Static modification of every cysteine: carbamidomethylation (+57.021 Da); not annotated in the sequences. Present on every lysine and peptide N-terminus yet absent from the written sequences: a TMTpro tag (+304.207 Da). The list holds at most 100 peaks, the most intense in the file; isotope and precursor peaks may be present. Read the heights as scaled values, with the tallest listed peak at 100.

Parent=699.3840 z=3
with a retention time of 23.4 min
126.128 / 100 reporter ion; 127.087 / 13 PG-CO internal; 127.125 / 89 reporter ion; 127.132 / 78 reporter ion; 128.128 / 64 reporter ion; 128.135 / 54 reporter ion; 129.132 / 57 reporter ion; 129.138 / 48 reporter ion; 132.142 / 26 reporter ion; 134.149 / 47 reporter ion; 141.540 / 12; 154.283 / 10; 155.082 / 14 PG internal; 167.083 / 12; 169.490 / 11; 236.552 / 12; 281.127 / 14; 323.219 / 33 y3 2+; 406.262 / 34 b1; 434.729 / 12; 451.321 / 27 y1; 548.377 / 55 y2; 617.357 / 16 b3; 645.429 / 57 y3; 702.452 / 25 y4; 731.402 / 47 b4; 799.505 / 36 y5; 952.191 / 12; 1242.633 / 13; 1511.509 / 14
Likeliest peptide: TPNNPGNPSNPGPPK
Est. probability: 99%
Modifications: only the fixed ones | Calculated mass: 2095.1307 Da | Cleavages seen: 8 of 14 | Protein: Voltage-dependent P/Q-type calcium channel subunit alpha-1A (Cacna1a, P97445) | Position in protein: 1077-1091 | Protein's organism: Mus musculus

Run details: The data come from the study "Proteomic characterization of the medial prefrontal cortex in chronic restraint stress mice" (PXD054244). The biological material was derived from Mus musculus. The sample: material: medial prefrontal cortex. Digestion was done with trypsin. The data come from Orbitrap Fusion Lumos.